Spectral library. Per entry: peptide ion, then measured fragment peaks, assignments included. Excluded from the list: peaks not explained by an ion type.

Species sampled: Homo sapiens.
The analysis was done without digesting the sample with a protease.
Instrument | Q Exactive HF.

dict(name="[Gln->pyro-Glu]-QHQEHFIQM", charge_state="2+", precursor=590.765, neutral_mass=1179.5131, mz=np.array([84.045, 86.097, 101.072, 102.055, 104.053, 110.072, 120.081, 150.059, 221.104, 242.150, 249.098, 260.107, 261.090, 267.109, 278.117, 377.157, 395.170, 506.200, 615.262, 643.259, 762.332, 790.329, 903.408]), intensity=np.array([35, 100, 42, 5, 9, 22, 74, 17, 14, 8, 23, 48, 24, 6, 10, 16, 6, 20, 28, 87, 27, 75, 31]), ion=["a1", "imm(L/I)", "imm(Q)", "imm(E)", "imm(M)", "imm(H)", "imm(F)", "y1", "a2", "int IQ", "b2", "y2-H2O", "y2-NH3", "int EH", "y2", "b3", "int HQE", "b4", "a5", "b5", "a6", "b6", "b7"])
Chance of being right: 99%